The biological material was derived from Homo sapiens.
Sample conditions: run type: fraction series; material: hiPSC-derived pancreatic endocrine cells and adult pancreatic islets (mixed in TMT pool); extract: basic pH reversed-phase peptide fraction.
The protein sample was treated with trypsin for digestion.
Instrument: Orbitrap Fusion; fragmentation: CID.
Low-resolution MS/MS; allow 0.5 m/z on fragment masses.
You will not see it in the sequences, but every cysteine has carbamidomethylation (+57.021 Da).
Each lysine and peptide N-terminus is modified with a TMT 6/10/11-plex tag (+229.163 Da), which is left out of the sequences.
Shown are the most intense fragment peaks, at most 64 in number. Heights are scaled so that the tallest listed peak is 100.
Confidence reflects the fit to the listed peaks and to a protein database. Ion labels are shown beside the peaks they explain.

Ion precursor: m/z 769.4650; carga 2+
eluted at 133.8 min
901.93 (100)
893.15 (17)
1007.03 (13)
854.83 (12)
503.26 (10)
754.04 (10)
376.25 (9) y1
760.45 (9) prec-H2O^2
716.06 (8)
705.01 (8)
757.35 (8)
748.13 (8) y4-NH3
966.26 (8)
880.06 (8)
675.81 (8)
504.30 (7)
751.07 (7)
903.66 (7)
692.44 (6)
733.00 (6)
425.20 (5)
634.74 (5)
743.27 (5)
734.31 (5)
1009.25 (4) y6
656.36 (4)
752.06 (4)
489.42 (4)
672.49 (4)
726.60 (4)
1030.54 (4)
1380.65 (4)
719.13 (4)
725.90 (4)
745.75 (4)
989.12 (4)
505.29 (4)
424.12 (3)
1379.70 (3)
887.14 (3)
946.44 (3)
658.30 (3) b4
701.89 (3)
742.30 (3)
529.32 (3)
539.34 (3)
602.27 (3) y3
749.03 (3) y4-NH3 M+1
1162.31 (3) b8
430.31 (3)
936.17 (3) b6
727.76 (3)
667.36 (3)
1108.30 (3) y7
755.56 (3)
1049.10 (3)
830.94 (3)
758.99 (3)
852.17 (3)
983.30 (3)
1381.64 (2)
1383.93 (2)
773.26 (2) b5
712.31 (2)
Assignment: SIVEDYLLK [highly likely]
Chemical formula: C66[13C]8H122N12[15N]2O20
Calculated mass: 1536.9169 Da
Error: -0.9 ppm
From protein: Pleckstrin homology domain-containing family G member 3 (PLEKHG3, A1L390)
Position in protein: 114-122
Taxon: Homo sapiens
Neutral mass: 1536.915 Da